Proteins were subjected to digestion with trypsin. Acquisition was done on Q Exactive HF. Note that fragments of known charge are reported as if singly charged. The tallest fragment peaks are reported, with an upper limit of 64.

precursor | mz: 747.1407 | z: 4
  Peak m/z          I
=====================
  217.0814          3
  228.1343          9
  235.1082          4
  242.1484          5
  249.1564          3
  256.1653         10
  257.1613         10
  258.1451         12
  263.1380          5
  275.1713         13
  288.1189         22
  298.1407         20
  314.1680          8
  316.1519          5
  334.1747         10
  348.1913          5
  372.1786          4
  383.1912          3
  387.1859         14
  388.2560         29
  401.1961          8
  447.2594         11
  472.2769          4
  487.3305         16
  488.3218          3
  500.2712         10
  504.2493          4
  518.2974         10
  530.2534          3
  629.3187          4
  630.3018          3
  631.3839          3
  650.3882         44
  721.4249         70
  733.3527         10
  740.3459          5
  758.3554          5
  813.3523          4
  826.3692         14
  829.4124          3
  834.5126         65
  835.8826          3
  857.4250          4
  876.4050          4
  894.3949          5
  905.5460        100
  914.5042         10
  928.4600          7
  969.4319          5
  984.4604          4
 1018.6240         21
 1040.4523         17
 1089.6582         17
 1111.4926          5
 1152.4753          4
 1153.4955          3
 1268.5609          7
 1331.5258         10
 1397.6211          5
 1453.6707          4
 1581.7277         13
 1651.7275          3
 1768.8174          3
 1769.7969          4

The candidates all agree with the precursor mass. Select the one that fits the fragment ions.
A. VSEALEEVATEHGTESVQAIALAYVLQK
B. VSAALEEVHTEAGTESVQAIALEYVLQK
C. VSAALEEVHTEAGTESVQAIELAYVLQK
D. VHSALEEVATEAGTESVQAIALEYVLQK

A, which is VSEALEEVATEHGTESVQAIALAYVLQK. Count of matched b and y ions: 20 for A, 5 for B, 7 for C and 4 for D.

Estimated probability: 0.99
Interpreted peaks: 275.1713 = y2, 388.2560 = y3, 487.3305 = y4, 650.3882 = y5, 721.4249 = y6, 834.5126 = y7, 905.5460 = y8, 1018.6240 = y9, 1089.6582 = y10, 914.5042 = y17²⁺, 316.1519 = b3, 387.1859 = b4, 500.2712 = b5, 629.3187 = b6, 758.3554 = b7, 857.4250 = b8, 928.4600 = b9, 1453.6707 = b14, 1768.8174 = b17, 984.4604 = b19²⁺, 257.1613 = y2-H2O, 258.1451 = y2-NH3, 298.1407 = b3-H2O, 740.3459 = b7-H2O, 1651.7275 = b16-H2O, 826.3692 = b16-H2O²⁺, 472.2769 = a5, 217.0814 = SE internal, 228.1343 = VQ internal, 235.1082 = AY internal, 242.1484 = LQ internal, 256.1653 = AIA internal, 263.1380 = YV internal, 288.1189 = SEA internal, 334.1747 = AYV internal, 348.1913 = LAY internal, 372.1786 = LEE internal, 447.2594 = LAYV internal